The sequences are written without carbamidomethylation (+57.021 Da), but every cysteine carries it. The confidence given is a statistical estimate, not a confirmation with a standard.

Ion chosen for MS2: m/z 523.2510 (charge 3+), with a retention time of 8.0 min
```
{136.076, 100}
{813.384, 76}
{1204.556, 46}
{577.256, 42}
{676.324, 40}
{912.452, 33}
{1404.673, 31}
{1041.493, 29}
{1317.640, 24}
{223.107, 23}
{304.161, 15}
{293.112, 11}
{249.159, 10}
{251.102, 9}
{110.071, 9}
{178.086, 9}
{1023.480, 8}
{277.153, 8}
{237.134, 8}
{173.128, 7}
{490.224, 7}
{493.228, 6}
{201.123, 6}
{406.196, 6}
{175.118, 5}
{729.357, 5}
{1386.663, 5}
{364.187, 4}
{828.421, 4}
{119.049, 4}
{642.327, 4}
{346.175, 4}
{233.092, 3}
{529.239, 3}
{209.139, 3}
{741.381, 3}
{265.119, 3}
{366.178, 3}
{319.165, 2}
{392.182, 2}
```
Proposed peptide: YSLYEVHVSGEER
Chance of being right: 99%
Modified residues: none
Explained intensity: 95%
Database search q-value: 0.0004
Interpreted peaks: 110.071 [imm H], 136.076 [imm Y], 173.128 [internal-SL-CO], 175.118 [y(1)], 201.123 [internal-SL], 209.139 [internal-VH-CO], 223.107 [a(2)], 233.092 [b(2)-H2O], 237.134 [internal-VH], 249.159 [internal-LY-CO], 251.102 [b(2)], 265.119 [internal-YE-CO], 277.153 [internal-LY], 293.112 [internal-YE], 304.161 [y(2)], 346.175 [b(3)-H2O], 364.187 [b(3)], 366.178 [internal-EVH], 392.182 [internal-YEV], 406.196 [internal-LYE], 490.224 [y(4)], 493.228 [internal-SLYE], 529.239 [internal-YEVH], 577.256 [y(5)], 676.324 [y(6)], 813.384 [y(7)], 912.452 [y(8)], 1023.480 [y(9)-H2O], 1041.493 [y(9)], 1204.556 [y(10)], 1317.640 [y(11)], 1386.663 [y(12)-H2O], 1404.673 [y(12)]

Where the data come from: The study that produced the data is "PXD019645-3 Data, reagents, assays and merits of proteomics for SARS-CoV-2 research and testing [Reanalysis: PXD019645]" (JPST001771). The study provides deep proteomes of cell line models used in SARS-CoV-2 research (Calu-3, Caco-2, ACE2-transfected A549, Vero E6) and follows proteome changes upon SARS-CoV-2 infection of Vero E6 cells. It also builds spectral libraries for DIA and PRM assays of viral proteins. Sample details: material: cells. The protease here was trypsin. Data were collected on Orbitrap Fusion Lumos.